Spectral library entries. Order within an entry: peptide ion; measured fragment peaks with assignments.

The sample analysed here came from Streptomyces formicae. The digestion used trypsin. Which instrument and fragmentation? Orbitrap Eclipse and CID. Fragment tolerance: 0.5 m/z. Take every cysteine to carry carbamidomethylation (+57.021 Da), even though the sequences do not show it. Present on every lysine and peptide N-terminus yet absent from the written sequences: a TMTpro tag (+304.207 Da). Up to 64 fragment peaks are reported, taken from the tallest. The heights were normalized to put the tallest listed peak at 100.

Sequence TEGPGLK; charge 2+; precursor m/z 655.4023
230.17 → 5
305.22 → 7
362.20 → 6
388.18 → 5
406.26 → 20 [b1]
451.33 → 37 [y1]
507.25 → 4 [a2]
517.28 → 3 [b2-H2O]
535.26 → 50 [b2]
541.23 → 4
564.38 → 7
569.16 → 3
592.34 → 25 [b3]
598.85 → 5
599.30 → 4
599.66 → 10
600.02 → 4
602.85 → 4
603.22 → 4
619.56 → 4
620.48 → 31
621.47 → 6 [y3]
623.35 → 21
623.88 → 6
624.85 → 5
629.14 → 35
633.44 → 11
634.44 → 8
635.14 → 4
637.51 → 22
638.21 → 6
639.05 → 4
643.40 → 4
644.48 → 5
646.45 → 69 [precursor-H2O++]
673.52 → 4
718.48 → 25 [y4]
746.31 → 7 [b5]
775.48 → 58 [y5]
831.42 → 4
859.46 → 30 [b6]
877.50 → 3
886.43 → 5 [y6-H2O]
904.56 → 33 [y6]
1005.59 → 13
1077.60 → 8
1078.58 → 6
1080.64 → 25
1131.63 → 6
1134.59 → 3
1135.66 → 5
1136.60 → 7
1137.62 → 4
1148.62 → 11
1149.29 → 5
1149.65 → 95
1150.62 → 33
1151.63 → 30
1152.64 → 43
1153.66 → 71
1154.66 → 100
1155.68 → 39
1156.55 → 4
1182.72 → 4
Assignment confidence: 99%

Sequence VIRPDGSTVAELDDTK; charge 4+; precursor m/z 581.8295
229.02 → 3
267.64 → 2
276.63 → 4
325.18 → 12
325.71 → 4
344.12 → 2
373.67 → 2
382.70 → 14
383.23 → 5
391.73 → 2
434.34 → 7
439.24 → 9
439.87 → 3
448.22 → 4
451.35 → 45 [y1]
452.31 → 9 [y1 13C]
477.44 → 17
514.98 → 27
515.36 → 14 [b7++]
515.68 → 6
546.92 → 2
547.43 → 4
552.36 → 16 [y2]
553.36 → 10
553.88 → 3
555.60 → 54
561.25 → 2
564.24 → 2
564.84 → 2
566.23 → 5
568.75 → 2
573.05 → 100
615.36 → 14 [b9++]
615.96 → 15
616.62 → 7
619.23 → 6
619.73 → 8
625.27 → 25
625.74 → 67
649.39 → 12 [y3-H2O]
650.29 → 4 [y3-H2O 13C]
650.87 → 20 [b10++]
651.45 → 14
667.34 → 10 [y3]
668.37 → 2 [y3 13C]
715.42 → 60 [b11++]
715.93 → 44
716.55 → 12
764.42 → 17 [y4-H2O]
765.29 → 4 [y4-H2O 13C]
771.91 → 17
772.40 → 17 [b12++]
772.90 → 7
782.45 → 8 [y4]
792.99 → 6
794.46 → 9
795.00 → 3
795.41 → 4
795.99 → 2
829.42 → 12
829.91 → 14 [b13++]
830.39 → 4
886.89 → 6
887.47 → 7
Assignment confidence: 99%

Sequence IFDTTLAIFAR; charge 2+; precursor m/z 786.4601
305.17 → 9
376.20 → 8 [y3-NH3]
390.32 → 15 [a1]
418.23 → 35 [b1]
451.38 → 17
467.77 → 11
475.38 → 9
489.29 → 15 [y4-NH3]
533.89 → 19
552.42 → 16
565.41 → 12 [b2]
574.37 → 10
639.33 → 9
662.90 → 10
665.26 → 11
672.72 → 11
673.45 → 25 [y6-NH3]
680.42 → 68 [b3]
681.31 → 11 [b3 13C]
712.48 → 34
713.00 → 30
729.88 → 15
737.40 → 8
737.83 → 8
742.39 → 11
750.44 → 9
751.03 → 8
751.51 → 29
758.40 → 7
760.15 → 21
764.39 → 18
765.43 → 7
766.40 → 11
768.42 → 69
769.49 → 19
777.54 → 33 [precursor-H2O++]
844.50 → 10
845.11 → 10
852.49 → 7
882.35 → 9
892.55 → 77 [y8]
893.48 → 8 [y8 13C]
894.43 → 12
934.52 → 29
953.98 → 9
995.59 → 9 [b6]
1007.46 → 10 [y9]
1066.66 → 20 [b7]
1154.66 → 100 [y10]
1155.65 → 10 [y10 13C]
1179.76 → 13 [b8]
1267.72 → 11
1326.81 → 8 [b9]
1342.74 → 15
1397.83 → 8 [b10]
1410.70 → 8
1411.71 → 46
1412.77 → 33
1413.79 → 32
1414.81 → 59
1415.84 → 35
1416.83 → 75
1417.83 → 48
1423.86 → 14
Assignment confidence: 99%

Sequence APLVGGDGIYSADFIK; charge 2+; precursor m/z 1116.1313
348.19 → 5 [a1]
376.26 → 32 [b1]
377.27 → 5 [b1 13C]
451.36 → 31 [y1]
452.26 → 5 [y1 13C]
558.43 → 4 [a3]
564.42 → 9 [y2]
565.26 → 4 [y2 13C]
586.40 → 16 [b3]
587.40 → 5 [b3 13C]
657.45 → 5 [a4]
685.46 → 25 [b4]
686.42 → 12 [b4 13C]
711.52 → 36 [y3]
712.45 → 18 [y3 13C]
742.48 → 7 [b5]
826.46 → 9 [y4]
827.51 → 7
897.58 → 8 [y5]
898.53 → 6
914.54 → 49 [b7]
915.54 → 34 [b7 13C]
919.96 → 6
928.45 → 4 [y15++]
929.07 → 51
964.45 → 5
984.55 → 16 [y6]
985.56 → 14
995.48 → 12
1084.56 → 15 [b9]
1085.64 → 20
1146.56 → 4
1147.67 → 20 [y7]
1148.60 → 24
1247.70 → 11 [b10]
1248.70 → 17
1317.72 → 43 [y9]
1318.70 → 68
1319.68 → 8
1335.84 → 6
1388.69 → 5
1405.71 → 6 [b12]
1406.61 → 10
1432.78 → 4 [y10]
1433.73 → 9
1489.78 → 5 [y11]
1490.81 → 12
1520.80 → 20 [b13]
1521.77 → 42
1522.75 → 5
1546.80 → 23 [y12]
1547.80 → 61
1548.73 → 7
1645.87 → 5 [y13]
1646.83 → 21
1668.84 → 13
1780.99 → 8 [b15]
1781.95 → 39
1782.87 → 9
1838.95 → 6 [y15-NH3]
1855.94 → 11 [y15]
1856.96 → 100
1857.95 → 16
1927.94 → 4
Assignment confidence: 99%